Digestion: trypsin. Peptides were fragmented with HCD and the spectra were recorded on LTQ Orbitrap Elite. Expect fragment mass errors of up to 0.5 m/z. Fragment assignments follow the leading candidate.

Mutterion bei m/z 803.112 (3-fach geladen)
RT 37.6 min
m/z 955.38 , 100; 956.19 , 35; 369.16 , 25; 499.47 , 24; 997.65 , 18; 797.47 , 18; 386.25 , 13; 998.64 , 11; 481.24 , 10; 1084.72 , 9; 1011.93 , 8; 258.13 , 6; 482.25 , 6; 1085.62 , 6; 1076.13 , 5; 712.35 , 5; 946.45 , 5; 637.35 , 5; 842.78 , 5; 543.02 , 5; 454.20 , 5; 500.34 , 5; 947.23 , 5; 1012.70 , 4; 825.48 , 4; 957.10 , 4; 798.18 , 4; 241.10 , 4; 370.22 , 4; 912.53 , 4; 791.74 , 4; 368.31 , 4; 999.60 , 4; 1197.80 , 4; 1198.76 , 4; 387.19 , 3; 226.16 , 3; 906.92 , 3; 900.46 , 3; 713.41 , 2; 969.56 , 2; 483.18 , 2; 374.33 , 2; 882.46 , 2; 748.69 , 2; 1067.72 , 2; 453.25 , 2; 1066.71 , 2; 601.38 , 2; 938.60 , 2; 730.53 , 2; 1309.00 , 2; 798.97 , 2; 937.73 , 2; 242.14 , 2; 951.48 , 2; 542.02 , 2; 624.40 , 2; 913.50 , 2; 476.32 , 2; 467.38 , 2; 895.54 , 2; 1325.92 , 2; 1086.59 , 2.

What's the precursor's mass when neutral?
First m/z − 1.00728, then × 3: 2406.314 Da.

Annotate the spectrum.
374.33: y3 +KVK
601.38: y5 +QV
730.53: y6 +E
997.65: y9 +PGI
1084.72: y10 +S
543.02: y10²⁺
1197.80: y11 +L
1325.92: y12 +Q
748.69: y14²⁺ +GL
842.78: y16²⁺ +ST
955.38: y18²⁺ +PQ
258.13: b2 +QE
386.25: b3 +Q
912.53: b8
969.56: b9 +G
1067.72: y10-NH3
241.10: b2-NH3
368.31: b3-H2O
369.16: b3-NH3
481.24: b4-H2O
499.47: y9²⁺ or y14³⁺
797.47: prec-H2O³⁺
370.22: b3-NH3 13C
387.19: b3 13C
913.50: b8 13C
998.64: y9 13C
1085.62: y10 13C

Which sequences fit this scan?
QEQIPQSTGLQLSPGIEQVKVK
Assignment confidence: confident

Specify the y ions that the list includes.
y3, y5, y6, y9, y10, y11, y12, y14, y16 and y18.

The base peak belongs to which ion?
m/z 955.38 is y18²⁺: the last 18 residues (PQSTGLQLSPGIEQVKVK), charge 2+.

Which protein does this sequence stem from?
DUF4015 domain-containing protein (Ccel_2402, B8I5J6, Ruminiclostridium cellulolyticum), residues 83 to 104.